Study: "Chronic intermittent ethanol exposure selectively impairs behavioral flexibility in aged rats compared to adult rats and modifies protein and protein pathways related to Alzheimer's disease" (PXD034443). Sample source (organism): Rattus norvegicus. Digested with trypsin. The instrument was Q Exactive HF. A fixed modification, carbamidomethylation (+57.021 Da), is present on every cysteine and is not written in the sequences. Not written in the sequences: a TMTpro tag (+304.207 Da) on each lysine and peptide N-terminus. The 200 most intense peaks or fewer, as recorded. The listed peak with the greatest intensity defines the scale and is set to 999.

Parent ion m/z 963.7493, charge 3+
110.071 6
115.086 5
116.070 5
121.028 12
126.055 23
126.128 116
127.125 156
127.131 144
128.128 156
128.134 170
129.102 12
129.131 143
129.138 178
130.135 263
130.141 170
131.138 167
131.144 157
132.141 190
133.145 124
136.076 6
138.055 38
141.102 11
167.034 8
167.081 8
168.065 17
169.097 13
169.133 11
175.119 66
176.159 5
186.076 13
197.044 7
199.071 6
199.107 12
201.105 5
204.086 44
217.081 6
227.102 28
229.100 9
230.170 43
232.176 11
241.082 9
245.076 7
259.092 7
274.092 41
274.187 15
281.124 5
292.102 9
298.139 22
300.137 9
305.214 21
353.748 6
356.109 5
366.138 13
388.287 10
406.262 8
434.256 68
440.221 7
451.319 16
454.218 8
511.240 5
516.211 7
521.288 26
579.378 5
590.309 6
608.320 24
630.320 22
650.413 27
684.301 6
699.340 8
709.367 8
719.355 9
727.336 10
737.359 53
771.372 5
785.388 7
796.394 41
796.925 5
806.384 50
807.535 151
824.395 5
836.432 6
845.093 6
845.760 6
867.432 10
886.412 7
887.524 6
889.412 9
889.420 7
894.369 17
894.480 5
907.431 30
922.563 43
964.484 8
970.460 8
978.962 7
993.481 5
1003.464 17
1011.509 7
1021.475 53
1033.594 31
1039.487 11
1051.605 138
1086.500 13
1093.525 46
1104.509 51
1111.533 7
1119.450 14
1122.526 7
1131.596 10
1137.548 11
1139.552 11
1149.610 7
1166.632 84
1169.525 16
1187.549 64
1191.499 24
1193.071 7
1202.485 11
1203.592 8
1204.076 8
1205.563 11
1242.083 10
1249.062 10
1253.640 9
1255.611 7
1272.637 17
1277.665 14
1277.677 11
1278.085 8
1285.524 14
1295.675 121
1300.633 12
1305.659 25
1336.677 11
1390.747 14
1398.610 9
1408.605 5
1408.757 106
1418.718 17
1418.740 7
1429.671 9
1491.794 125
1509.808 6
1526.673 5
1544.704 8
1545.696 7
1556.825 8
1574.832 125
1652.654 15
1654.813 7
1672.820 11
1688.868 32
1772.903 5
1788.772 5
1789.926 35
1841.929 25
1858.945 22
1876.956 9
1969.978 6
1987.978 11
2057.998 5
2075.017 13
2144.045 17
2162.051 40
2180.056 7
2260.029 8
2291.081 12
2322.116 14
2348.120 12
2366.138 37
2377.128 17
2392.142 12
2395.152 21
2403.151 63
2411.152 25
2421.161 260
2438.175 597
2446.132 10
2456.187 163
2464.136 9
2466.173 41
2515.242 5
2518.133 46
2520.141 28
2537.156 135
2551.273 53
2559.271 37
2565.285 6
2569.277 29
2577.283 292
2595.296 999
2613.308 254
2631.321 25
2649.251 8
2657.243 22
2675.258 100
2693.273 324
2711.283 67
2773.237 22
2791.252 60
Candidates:
* ESSES(ph)TNT(ph)T(ph)IEDEDTKVR (prob. 0.85)
* ESSEST(ph)NT(ph)T(ph)IEDEDTKVR (prob. 0.10)
Too few site-determining ions to place the modification firmly.
Modified residues: phosphorylation on S5, phosphorylation on T8 and phosphorylation on T9
Molecular formula: C96[13C]14H186N25[15N]4O54P3
Explained intensity: 38%
Bond coverage: 14 of 17
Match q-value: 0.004
Source protein: Calcium/calmodulin-dependent protein kinase type II subunit alpha (Camk2a, P11275)
Order taken from the database: S5-N7
Marked peaks under the best match:
- tag reporter, 130.135
- tag reporter, 132.141
- tag reporter, 129.138
- tag reporter, 128.134
- tag reporter, 130.141
- tag reporter, 131.138
- tag reporter, 131.144
- tag reporter, 127.125
- tag reporter, 128.128
- y4, 807.535
- tag reporter, 127.131
- tag reporter, 129.131
- y6, 1051.605
- y10-H3PO4, 1491.794
- tag reporter, 133.145
- y8, 1295.675
- tag reporter, 126.128
- y9, 1408.757
- y7, 1166.632
- b1, 434.256
- y1, 175.119
- b7-H3PO4, 1021.475
- b4, 737.359
- b5-H3PO4, 806.384
- y5, 922.563
- y6-H2O, 1033.594
- b6-H3PO4, 907.431
- b2, 521.288
- b3, 608.320
- cleaved tag, 305.214
- y2, 274.187
- b7, 1119.450
- y8-H2O, 1277.665
- y9-H2O, 1390.747
- y11-H3PO4, 1672.820
- b8-H3PO4, 1202.485
- b4-H2O, 719.355
- a4, 709.367
- a1, 406.262
- y7-NH3, 1149.610
- b3-H2O, 590.309
- y3(2+), 353.748